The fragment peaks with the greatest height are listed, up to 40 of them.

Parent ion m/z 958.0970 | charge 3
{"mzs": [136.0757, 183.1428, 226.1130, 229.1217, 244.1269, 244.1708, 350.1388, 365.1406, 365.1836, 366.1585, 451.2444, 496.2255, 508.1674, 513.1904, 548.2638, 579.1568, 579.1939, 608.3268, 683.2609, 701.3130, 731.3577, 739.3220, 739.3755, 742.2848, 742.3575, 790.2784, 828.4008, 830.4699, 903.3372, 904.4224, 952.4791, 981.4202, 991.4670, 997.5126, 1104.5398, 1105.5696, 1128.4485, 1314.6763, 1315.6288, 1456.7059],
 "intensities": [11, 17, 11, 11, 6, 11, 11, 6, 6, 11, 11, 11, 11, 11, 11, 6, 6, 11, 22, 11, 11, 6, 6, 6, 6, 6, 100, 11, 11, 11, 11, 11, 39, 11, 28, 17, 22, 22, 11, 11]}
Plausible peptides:
- SFDYSTSDPQWDEPILYPNQANER, high
Mods: none
Error: +2.4 ppm
Intensity explained: 51%
Backbone bonds with an ion: 8 of 23
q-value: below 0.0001
Order not shown by the fragments: S1-D3, S5-D8, P9-Q10, W11-E13, P14-I15, P18-R24
Interpreted peaks: y7 (828.4008), y8 (991.4670), y9 (1104.5398), b6-H2O (683.2609), b10 (1128.4485), y11 (1314.6763), Y immonium (136.0757), b3 (350.1388), y8++ (496.2255), b4 (513.1904), b8 (903.3372)

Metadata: Cells lysed, protein cleaned on 1D SDS-PAGE gel, trypsin digestion; nanoLC C18, 45 min gradient, TripleTOF 6600plus in SWATH mode, spectral library from gel slices. The sample: organism: Schwanniomyces etchellsii; strain: CECT 11406; material: yeast cells. Digestion was done with trypsin. Note that the instrument was TripleTOF 6600+.